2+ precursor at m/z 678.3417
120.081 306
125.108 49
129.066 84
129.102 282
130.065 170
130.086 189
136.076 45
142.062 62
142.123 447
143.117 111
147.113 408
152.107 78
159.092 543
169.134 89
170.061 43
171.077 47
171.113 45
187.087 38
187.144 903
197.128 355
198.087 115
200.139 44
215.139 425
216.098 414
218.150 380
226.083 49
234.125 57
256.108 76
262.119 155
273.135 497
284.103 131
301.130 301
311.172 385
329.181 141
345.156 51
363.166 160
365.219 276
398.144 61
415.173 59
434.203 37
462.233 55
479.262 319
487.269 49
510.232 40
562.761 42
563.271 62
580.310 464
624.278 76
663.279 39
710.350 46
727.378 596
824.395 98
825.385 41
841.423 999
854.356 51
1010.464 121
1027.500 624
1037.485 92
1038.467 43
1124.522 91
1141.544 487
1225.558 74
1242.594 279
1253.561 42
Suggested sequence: ITNWNFTNFAK
Confidence in the match: 0.99
Mods: none | Precursor error: +1.4 ppm | Explained intensity: 83% | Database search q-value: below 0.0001 | Source protein: Iron-sulfur cluster assembly protein SufD (sufD, O32165) | Residues: 51-61 | Taxon: Bacillus subtilis | Order not fixed by the main ion series: none
Labelled peaks: 120.081 (imm(F)), 129.102 (y1-H2O), 130.086 (y1-NH3), 147.113 (y1), 159.092 (imm(W)), 187.144 (a2), 197.128 (b2-H2O), 198.087 (internal-TN-H2O), 200.139 (y2-H2O), 215.139 (b2), 216.098 (internal-TN), 218.150 (y2), 234.125 (internal-NF-CO), 262.119 (internal-NF), 273.135 (internal-NW-CO), 301.130 (internal-NW), 311.172 (b3-H2O), 329.181 (b3), 345.156 (internal-NFT-H2O), 363.166 (internal-NFT), 365.219 (y3), 415.173 (internal-NWN), 434.203 (internal-TNFA), 462.233 (y4-NH3), 479.262 (y4), 510.232 (internal-FTNF), 562.761 (y9-NH3++), 580.310 (y5), 710.350 (y6-NH3), 727.378 (y6), 824.395 (y7-NH3), 841.423 (y7), 1027.500 (y8), 1124.522 (y9-NH3), 1141.544 (y9), 1225.558 (y10-NH3), 1242.594 (y10)

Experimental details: The sample is from Bacillus subtilis subsp. subtilis str. 168. The sample: strain: 168. enzyme=trypsin. The mass spectrometer used for acquisition was Q Exactive.